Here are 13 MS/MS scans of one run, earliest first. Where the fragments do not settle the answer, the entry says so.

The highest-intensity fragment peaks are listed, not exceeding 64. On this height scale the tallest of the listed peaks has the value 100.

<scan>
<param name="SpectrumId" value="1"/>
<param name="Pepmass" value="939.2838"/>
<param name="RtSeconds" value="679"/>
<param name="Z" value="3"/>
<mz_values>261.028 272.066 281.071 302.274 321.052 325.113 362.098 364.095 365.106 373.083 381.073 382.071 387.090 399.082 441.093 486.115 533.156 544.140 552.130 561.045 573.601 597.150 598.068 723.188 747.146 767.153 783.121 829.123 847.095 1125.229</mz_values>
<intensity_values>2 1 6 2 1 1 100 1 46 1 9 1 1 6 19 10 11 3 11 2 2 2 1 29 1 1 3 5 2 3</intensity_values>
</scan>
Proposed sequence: no peptide assigned

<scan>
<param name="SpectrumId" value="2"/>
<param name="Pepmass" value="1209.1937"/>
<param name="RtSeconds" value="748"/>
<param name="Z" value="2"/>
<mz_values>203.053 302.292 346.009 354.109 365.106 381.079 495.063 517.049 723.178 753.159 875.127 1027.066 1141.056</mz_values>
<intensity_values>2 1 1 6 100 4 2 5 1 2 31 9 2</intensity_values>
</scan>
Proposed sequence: unidentified

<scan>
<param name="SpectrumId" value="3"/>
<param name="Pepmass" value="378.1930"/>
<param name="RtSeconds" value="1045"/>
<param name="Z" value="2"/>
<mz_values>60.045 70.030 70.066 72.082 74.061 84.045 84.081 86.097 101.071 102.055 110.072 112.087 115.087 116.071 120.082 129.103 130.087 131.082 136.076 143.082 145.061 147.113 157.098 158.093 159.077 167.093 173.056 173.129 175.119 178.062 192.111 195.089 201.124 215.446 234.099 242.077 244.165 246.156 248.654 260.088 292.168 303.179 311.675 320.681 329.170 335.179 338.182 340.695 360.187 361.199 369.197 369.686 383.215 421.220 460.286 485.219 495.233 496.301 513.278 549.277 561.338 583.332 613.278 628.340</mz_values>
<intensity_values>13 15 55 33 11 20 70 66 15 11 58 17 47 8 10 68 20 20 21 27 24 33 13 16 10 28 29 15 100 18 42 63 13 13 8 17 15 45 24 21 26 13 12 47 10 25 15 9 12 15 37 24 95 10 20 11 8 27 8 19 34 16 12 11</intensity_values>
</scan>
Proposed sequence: GDSIHAR
P(correct): 80%
Lower-ranked matches: none found
Annotated peaks:
| m/z | ion |
|---|---|
| 60.045 | imm(S) |
| 86.097 | imm(L/I) |
| 110.072 | imm(H) |
| 112.087 | imm(R-NH3) |
| 145.061 | a2 |
| 158.093 | y1-NH3 |
| 173.056 | b2 |
| 175.119 | y1 |
| 242.077 | b3-H2O |
| 246.156 | y2 |
| 248.654 | y4(2+) |
| 260.088 | b3 |
| 292.168 | y5(2+) |
| 338.182 | internal SIH |
| 383.215 | y3 |
| 496.301 | y4 |
| 583.332 | y5 |

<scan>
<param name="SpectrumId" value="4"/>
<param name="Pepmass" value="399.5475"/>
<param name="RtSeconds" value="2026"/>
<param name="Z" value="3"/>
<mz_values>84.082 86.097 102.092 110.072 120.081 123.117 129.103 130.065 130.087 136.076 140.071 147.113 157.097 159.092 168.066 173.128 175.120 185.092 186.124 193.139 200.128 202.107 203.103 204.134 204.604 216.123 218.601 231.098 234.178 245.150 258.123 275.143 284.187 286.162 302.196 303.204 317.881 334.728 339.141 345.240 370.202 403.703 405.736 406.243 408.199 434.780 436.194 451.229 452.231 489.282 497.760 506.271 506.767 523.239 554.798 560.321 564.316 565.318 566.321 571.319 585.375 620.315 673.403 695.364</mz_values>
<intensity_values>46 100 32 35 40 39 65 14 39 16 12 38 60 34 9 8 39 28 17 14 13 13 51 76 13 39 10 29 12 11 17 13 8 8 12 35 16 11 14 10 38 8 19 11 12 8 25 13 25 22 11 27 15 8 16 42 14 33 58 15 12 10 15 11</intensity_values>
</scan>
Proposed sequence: unknown

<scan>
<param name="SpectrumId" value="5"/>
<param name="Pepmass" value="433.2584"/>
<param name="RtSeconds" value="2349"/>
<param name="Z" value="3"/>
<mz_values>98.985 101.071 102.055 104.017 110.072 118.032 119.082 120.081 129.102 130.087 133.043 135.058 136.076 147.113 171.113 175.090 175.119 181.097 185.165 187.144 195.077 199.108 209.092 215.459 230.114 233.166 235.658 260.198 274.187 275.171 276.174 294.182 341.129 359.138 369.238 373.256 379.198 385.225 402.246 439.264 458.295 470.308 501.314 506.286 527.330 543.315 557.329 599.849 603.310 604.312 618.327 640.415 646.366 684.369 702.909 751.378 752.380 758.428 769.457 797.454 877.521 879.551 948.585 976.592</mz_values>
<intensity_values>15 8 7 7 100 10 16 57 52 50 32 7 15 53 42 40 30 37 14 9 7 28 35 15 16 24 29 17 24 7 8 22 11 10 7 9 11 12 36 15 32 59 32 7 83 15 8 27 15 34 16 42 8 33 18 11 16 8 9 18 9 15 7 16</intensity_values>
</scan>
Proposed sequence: VLREEGLVQVR
P(correct): 98%
Lower-ranked matches: none found
Elemental formula: C56H100N18O17 | Organism: Ectocarpus siliculosus
Annotated peaks:
| m/z | ion |
|---|---|
| 101.071 | imm(Q) |
| 102.055 | imm(E) |
| 175.119 | y1 |
| 185.165 | a2 |
| 274.187 | y2 |
| 402.246 | y3 |
| 501.314 | y4 |
| 599.849 | y10(2+) |
| 684.369 | b6 |
| 769.457 | a7 |
| 797.454 | b7 |

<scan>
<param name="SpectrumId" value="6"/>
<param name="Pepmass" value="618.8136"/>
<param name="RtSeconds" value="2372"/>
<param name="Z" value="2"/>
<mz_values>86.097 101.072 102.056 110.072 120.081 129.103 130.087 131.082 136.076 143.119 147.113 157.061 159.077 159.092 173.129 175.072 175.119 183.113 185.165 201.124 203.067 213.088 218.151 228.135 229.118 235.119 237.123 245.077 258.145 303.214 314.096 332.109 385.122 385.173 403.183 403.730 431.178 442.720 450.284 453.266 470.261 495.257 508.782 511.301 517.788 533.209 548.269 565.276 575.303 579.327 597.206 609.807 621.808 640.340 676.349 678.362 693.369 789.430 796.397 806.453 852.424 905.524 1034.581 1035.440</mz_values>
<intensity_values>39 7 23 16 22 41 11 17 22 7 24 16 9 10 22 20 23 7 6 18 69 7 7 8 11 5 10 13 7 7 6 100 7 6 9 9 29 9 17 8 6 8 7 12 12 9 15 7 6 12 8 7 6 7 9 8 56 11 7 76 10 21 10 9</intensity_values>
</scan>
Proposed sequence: not identified

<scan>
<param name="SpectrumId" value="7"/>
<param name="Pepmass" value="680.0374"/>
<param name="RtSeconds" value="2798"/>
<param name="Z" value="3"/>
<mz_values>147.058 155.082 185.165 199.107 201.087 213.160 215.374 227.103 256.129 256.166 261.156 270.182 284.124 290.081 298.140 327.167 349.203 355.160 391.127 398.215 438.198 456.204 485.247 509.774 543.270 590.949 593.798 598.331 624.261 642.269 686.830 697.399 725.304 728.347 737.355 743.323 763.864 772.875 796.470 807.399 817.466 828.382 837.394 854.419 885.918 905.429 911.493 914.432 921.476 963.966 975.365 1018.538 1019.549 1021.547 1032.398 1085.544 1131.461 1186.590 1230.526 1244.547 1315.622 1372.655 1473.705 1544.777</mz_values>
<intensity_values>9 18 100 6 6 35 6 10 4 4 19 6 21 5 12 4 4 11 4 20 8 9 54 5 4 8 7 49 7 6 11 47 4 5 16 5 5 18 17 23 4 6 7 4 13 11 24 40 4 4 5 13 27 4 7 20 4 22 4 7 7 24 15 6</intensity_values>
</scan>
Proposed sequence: not identified

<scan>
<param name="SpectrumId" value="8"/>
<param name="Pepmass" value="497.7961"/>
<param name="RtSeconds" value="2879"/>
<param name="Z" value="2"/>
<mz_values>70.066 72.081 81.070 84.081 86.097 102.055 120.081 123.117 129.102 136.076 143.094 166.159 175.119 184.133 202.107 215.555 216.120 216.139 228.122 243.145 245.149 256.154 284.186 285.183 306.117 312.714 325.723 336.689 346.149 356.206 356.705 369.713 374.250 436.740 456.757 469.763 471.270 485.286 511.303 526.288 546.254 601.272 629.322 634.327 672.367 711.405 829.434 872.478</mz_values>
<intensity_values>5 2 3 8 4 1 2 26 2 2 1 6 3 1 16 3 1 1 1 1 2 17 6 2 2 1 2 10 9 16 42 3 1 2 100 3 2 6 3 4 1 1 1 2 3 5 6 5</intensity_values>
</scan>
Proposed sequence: unassigned

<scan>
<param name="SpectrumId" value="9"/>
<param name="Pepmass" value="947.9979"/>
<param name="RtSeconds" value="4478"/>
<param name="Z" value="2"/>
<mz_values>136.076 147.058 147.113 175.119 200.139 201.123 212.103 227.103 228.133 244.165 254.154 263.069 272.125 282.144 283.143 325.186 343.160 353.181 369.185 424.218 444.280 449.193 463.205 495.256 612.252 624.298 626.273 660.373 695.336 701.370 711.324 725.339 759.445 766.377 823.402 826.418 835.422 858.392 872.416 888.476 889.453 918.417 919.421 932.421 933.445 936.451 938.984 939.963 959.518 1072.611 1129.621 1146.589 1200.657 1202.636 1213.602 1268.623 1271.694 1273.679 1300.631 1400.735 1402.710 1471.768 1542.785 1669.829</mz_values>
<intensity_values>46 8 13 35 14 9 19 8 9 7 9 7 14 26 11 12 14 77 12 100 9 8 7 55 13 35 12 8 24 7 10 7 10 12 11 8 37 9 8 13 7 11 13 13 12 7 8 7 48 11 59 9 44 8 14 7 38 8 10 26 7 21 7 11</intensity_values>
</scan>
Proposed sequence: no peptide assigned

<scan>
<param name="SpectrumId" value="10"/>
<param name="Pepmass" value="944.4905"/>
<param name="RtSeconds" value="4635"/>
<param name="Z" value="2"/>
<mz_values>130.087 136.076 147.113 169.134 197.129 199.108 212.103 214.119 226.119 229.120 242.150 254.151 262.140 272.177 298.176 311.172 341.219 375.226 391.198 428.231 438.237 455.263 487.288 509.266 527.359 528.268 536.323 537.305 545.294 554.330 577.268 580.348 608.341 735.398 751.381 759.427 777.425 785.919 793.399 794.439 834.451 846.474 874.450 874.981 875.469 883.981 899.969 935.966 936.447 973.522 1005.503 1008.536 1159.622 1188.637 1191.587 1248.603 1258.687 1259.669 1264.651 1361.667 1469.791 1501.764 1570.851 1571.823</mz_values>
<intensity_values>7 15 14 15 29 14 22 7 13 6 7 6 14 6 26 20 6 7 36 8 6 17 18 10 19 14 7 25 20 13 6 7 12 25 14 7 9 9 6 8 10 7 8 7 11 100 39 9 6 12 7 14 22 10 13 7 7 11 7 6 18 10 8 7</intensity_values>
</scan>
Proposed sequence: WLQVLDSTSELEPGSVK
P(correct): 65%
Lower-ranked matches: none found
Annotated peaks:
| m/z | ion |
|---|---|
| 130.087 | y1-NH3 |
| 147.113 | y1 |
| 272.177 | a2 |
| 428.231 | b3 |
| 487.288 | y5 |
| 935.966 | prec-NH3(2+) |
| 1248.603 | y12 |
| 1361.667 | y13 |

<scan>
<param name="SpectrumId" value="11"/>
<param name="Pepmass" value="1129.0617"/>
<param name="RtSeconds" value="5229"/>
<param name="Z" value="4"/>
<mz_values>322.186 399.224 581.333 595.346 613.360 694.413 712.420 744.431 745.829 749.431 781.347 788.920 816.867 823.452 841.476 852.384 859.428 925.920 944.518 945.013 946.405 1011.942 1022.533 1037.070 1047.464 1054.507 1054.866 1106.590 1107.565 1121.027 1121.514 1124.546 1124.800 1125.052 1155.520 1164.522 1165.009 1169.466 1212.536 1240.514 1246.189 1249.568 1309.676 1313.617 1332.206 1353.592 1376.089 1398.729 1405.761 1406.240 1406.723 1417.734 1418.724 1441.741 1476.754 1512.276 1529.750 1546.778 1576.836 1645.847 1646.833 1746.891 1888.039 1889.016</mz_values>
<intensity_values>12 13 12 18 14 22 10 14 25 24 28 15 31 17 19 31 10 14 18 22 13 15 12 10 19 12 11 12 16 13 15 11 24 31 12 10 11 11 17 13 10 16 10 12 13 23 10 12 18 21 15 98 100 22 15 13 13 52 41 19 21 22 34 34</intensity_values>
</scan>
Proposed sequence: no peptide assigned
Seems to contain ions of: VLGELTVEPDVTFNGVVDQVK (2+), giving b4 399.224, b6 613.360, b7 712.420, y10 1106.590, y13 1417.734, y14 1546.778, y15 1645.847, y16 1746.891

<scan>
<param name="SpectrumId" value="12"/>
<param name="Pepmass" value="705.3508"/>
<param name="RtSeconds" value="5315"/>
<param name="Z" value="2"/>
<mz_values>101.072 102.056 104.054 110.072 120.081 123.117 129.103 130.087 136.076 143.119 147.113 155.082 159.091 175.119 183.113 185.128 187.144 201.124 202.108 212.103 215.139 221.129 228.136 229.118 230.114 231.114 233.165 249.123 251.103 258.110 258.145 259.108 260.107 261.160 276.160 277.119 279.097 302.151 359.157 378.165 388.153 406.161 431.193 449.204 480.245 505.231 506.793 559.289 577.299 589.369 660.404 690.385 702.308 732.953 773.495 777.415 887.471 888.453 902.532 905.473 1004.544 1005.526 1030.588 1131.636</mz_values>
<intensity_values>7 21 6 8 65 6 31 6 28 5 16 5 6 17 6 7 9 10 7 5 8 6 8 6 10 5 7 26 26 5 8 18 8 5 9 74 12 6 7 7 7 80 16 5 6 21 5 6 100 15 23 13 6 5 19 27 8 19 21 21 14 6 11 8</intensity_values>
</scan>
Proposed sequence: unassigned
Seems to contain ions of: DYTQELASLITR (2+), giving y1 175.119, b2 279.097, y5 589.369, y6 660.404, y8 902.532, y9 1030.588, y10 1131.636

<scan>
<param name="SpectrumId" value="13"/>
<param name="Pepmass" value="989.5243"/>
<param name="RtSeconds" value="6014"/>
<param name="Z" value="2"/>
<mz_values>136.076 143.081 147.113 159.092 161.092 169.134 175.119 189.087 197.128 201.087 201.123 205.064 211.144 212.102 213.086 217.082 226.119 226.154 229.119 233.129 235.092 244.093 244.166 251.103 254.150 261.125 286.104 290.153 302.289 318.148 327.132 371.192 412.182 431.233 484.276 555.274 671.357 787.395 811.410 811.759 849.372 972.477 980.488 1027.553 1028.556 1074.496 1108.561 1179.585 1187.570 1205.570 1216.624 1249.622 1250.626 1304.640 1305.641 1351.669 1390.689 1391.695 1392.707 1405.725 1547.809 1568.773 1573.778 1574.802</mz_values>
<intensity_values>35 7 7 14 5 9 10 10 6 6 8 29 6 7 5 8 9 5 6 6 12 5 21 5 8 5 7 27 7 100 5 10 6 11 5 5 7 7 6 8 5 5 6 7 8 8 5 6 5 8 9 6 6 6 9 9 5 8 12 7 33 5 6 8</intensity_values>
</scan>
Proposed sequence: M[Oxidation]GLLPVTAADWTSYLVPK
P(correct): 95%
Lower-ranked matches: none found
Elemental formula: C92H144N20O26S | Organism: Ectocarpus siliculosus
Annotated peaks:
| m/z | ion |
|---|---|
| 136.076 | imm(Y) |
| 143.081 | internal AA |
| 147.113 | y1 |
| 159.092 | imm(W) |
| 161.092 | internal TS-CO |
| 169.134 | internal PV-CO |
| 189.087 | internal TS |
| 197.128 | internal PV |
| 201.123 | internal VT |
| 205.064 | b2 |
| 211.144 | internal LP |
| 226.154 | y2-H2O |
| 244.166 | y2 |
| 251.103 | internal SY |
| 254.150 | b3-CH4SO |
| 290.153 | a3 |
| 318.148 | b3 |
| 431.233 | b4 |
| 555.274 | internal PVTAAD |
| 1108.561 | y9 |
| 1250.626 | y11 |
| 1547.809 | y14 |

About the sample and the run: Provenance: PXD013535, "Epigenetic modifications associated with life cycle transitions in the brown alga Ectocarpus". Sample from Ectocarpus siliculosus. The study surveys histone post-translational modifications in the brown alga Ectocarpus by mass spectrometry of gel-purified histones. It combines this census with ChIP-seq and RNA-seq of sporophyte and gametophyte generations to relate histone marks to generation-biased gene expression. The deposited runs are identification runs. Sample conditions: strain: Ec32; material: histones from isolated nuclei; extract: acid-extracted histones, SDS-PAGE gel band, protease digest. Cleaved with trypsin. Setup: Q Exactive HF-X, HCD.